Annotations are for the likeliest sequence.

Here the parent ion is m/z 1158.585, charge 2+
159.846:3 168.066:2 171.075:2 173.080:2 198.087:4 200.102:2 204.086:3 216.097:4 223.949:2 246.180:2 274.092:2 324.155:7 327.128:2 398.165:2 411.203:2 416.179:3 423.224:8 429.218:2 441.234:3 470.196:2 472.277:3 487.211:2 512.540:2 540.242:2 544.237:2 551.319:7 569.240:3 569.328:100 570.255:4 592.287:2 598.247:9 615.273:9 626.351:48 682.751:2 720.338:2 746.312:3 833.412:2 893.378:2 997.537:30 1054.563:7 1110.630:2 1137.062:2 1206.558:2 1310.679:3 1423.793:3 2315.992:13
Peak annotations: 569.33 [y5+]; 997.54 [y9+]; 615.27 [b7+]; 423.22 [int PPEV]; 551.32 [y5-H2O+]; 324.16 [int PPE]; 216.10 [b2+]; 198.09 [b2-H2O+]; 472.28 [y4+]; 416.18 [b4+]; 1310.68 [y12+]; 1423.79 [y13+]; 746.31 [b8+]; 544.24 [b6+]; 1206.56 [b12+]; 1110.63 [y10+]; 893.38 [b9+]; 327.13 [b3-H2O+]; 429.22 [int IPMS]; 398.17 [b4-H2O+]; 487.21 [b5+]; 200.10 [int AAG]; 246.18 [y2+]
Assignment: [+57.0215]-GTEAAGAMFLEAIPMSIPPEVK
How sure: 70%
Measured neutral mass: 2315.155 Da

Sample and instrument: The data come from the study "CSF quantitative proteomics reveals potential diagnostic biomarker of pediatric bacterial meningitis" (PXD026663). In terms of species, the sample is from Homo sapiens. Conditions of this sample: material: cerebrospinal fluid. Protease for the digest: trypsin. The data come from Q Exactive. The peak lists were processed by MaxQuant, which moves fragments of known charge to their 1+ m/z.